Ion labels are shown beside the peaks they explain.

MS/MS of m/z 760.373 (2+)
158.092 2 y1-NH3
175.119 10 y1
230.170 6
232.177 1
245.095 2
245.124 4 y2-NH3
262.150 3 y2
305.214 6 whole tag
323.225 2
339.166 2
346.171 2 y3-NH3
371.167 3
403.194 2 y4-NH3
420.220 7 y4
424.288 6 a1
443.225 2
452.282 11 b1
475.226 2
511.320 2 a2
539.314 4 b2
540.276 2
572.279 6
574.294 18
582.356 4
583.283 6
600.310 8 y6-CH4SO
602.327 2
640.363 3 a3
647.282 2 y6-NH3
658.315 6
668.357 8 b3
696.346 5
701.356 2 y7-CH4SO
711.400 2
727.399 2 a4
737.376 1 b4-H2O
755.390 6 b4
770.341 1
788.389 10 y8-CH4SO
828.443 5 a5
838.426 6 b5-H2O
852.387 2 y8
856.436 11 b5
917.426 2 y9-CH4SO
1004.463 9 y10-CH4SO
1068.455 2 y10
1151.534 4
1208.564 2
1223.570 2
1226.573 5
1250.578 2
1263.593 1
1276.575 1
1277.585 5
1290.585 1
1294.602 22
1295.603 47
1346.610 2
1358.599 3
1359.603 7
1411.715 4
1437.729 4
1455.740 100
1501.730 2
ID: [+304.2071]-FSESTPM[+15.9949]GTSR (confidence 0.99)
Elemental formula: C57[13C]7H103N15[15N]2O23S
Bond coverage: 8 of 10
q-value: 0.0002
Protein: Formin-like protein 1 (Fmnl1, Q9JL26)
Precursor neutral mass: 1518.731 Da

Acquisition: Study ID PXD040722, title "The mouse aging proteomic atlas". Material from Mus musculus was analysed. Proteins were digested with trypsin. These spectra were measured on Orbitrap Fusion Lumos.